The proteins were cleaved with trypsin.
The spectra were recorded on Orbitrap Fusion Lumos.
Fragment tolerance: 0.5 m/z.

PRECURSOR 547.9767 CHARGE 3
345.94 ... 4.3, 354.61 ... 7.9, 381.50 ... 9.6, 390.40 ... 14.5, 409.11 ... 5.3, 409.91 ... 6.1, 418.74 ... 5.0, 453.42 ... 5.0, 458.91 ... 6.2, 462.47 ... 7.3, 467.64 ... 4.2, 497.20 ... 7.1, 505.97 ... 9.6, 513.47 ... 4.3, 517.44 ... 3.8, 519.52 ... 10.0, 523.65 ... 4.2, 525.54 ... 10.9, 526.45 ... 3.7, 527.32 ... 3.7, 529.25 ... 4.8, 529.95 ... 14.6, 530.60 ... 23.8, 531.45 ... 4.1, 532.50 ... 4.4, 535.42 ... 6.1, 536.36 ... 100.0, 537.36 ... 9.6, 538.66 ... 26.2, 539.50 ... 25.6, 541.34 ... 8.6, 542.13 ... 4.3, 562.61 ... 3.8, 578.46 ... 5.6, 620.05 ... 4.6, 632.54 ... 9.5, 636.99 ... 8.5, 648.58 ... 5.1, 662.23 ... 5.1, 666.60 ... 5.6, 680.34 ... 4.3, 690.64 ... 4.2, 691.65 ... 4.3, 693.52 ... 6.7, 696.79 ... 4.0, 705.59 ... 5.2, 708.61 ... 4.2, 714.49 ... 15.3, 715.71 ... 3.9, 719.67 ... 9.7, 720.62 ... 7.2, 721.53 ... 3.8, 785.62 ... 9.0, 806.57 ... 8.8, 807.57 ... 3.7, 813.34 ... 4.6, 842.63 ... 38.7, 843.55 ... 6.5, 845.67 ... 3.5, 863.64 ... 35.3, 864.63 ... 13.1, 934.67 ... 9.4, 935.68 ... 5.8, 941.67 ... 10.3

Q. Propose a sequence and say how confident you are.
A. QKLPQLAGSSIDAVSK, 0.99

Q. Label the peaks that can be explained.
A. {"390.40": "b7^2", "462.47": "b9^2", "505.97": "b10^2", "519.52": "y5", "562.61": "b11^2", "578.46": "b5-NH3", "620.05": "b12^2", "632.54": "y6", "636.99": "y13^2", "690.64": "b6-H2O", "693.52": "y14^2", "708.61": "b6", "719.67": "y7", "806.57": "y8", "807.57": "y8 13C", "863.64": "y9", "864.63": "y9 13C", "934.67": "y10", "935.68": "y10 13C"}